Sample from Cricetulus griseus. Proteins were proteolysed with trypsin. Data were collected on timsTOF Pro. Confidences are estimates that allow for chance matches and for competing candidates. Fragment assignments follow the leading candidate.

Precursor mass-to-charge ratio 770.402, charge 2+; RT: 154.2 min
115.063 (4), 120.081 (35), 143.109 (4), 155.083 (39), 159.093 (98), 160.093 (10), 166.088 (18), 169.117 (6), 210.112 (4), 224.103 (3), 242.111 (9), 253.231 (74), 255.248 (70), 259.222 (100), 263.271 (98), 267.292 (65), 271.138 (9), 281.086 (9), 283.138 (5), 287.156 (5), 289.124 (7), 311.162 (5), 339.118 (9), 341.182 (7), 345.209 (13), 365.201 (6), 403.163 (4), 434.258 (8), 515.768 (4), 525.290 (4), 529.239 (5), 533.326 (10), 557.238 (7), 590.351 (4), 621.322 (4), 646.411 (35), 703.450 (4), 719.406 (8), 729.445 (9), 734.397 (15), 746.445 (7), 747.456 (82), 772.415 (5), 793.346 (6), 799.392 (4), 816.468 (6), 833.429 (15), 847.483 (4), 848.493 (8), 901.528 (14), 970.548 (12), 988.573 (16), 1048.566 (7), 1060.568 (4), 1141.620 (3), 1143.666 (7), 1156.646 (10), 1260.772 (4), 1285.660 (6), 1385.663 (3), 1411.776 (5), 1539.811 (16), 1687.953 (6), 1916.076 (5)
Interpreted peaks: 166.09 is y1 | 793.35 is y7 | 434.26 is b1 | 533.33 is b2 | 646.41 is b3 | 747.46 is b4 | 901.53 is b6 | 988.57 is b7 | 729.45 is b4-H2O | 970.55 is b7-H2O | 1156.65 is b8-H2O | 1285.66 is b9-H2O | 1539.81 is p | 403.16 is SWE internal | 557.24 is PGSWE internal | 120.08 is immonium F | 159.09 is immonium W
ID: [TMTpro]-EVLTPGSWEAF (99%)
Modified residues: a TMTpro tag on the N-terminus
Formula: C66[13C]7H107N13[15N]2O21
Theoretical neutral mass: 1538.7941 Da
Share of listed intensity explained: 35%
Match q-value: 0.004